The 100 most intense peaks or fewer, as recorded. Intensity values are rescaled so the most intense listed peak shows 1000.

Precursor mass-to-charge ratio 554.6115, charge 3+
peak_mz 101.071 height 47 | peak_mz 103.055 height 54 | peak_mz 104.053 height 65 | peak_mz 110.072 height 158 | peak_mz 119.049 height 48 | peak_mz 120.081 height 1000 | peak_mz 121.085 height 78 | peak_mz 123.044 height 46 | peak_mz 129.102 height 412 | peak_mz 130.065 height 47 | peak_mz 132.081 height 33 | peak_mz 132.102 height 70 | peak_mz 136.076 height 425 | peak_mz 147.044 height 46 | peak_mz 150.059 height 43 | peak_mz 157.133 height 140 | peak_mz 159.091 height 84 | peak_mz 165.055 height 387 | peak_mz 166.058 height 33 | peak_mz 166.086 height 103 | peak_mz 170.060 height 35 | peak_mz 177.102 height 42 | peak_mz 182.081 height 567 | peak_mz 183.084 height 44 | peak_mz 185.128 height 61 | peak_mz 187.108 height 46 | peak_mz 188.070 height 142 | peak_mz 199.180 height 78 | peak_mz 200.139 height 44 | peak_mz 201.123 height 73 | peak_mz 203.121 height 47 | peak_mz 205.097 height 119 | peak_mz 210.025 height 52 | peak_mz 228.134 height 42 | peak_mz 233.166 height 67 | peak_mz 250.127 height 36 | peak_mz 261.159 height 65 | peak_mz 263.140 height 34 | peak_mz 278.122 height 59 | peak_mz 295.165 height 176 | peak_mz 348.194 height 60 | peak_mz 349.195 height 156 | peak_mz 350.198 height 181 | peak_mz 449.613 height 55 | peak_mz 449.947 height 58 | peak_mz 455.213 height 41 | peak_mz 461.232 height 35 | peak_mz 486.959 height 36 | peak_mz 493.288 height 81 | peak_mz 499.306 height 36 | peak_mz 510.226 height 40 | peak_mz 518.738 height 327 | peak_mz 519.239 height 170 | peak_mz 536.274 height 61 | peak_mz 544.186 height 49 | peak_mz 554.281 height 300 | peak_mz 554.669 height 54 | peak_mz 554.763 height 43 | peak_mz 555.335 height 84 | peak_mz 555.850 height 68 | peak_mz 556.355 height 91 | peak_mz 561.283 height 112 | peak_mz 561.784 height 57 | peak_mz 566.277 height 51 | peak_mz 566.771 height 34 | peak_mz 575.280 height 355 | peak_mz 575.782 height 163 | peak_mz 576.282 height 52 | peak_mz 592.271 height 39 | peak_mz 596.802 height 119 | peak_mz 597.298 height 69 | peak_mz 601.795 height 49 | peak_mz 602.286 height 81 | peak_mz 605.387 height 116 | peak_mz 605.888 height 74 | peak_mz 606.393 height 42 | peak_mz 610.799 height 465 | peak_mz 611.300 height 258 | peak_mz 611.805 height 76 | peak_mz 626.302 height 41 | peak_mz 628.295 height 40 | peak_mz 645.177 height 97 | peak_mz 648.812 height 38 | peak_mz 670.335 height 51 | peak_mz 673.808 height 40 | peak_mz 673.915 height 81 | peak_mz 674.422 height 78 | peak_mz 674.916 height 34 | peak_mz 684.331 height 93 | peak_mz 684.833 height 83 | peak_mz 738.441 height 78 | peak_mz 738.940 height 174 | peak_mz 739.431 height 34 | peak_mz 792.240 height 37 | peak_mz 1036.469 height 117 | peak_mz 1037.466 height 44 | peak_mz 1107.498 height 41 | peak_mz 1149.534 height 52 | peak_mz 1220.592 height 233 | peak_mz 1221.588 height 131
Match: KINHPDSEDLAFLY
Confidence in the match: confident, 99%
Modifications: none | Chemical formula: C76H112N18O24 | Precursor mass error: +1.8 ppm | Cleavages seen: 6 of 13 | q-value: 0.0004 | Taxon: Homo sapiens | Neutral mass: 1660.813 Da
Explained peaks:
m/z 110.072: imm(H)
m/z 120.081: imm(F)
m/z 121.085: imm(F) 13C
m/z 136.076: imm(Y)
m/z 157.133: LA-CO internal
m/z 182.081: y1
m/z 183.084: y1 13C
m/z 185.128: LA internal
m/z 200.139: IN-CO internal
m/z 228.134: IN internal
m/z 233.166: FL-CO internal
m/z 261.159: FL internal
m/z 295.165: y2
m/z 493.288: b4
m/z 510.226: b9-NH3++
m/z 518.738: b9++
m/z 519.239: b9++ 13C
m/z 544.186: PDSED internal
m/z 566.277: b10-H2O++
m/z 566.771: b10-NH3++
m/z 575.280: b10++
m/z 575.782: b10++ 13C
m/z 576.282: b10++ 13C2
m/z 601.795: b11-H2O++
m/z 602.286: b11-NH3++
m/z 610.799: b11++
m/z 611.300: b11++ 13C
m/z 611.805: b11++ 13C2
m/z 684.331: b12++
m/z 684.833: b12++ 13C
m/z 1036.469: b9
m/z 1037.466: b9 13C
m/z 1220.592: b11
m/z 1221.588: b11 13C

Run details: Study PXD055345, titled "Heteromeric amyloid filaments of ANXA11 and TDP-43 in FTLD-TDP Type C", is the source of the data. Species of origin: Homo sapiens. Conditions of this sample: material: prefrontal cortex, sarkosyl-insoluble filament extract; clinical group: FTLD-TDP type C; extract: sarkosyl-insoluble, chymotrypsin digest; fraction: 3. The proteins had been digested by chymotrypsin. Data were collected with HCD fragmentation on Q Exactive Plus.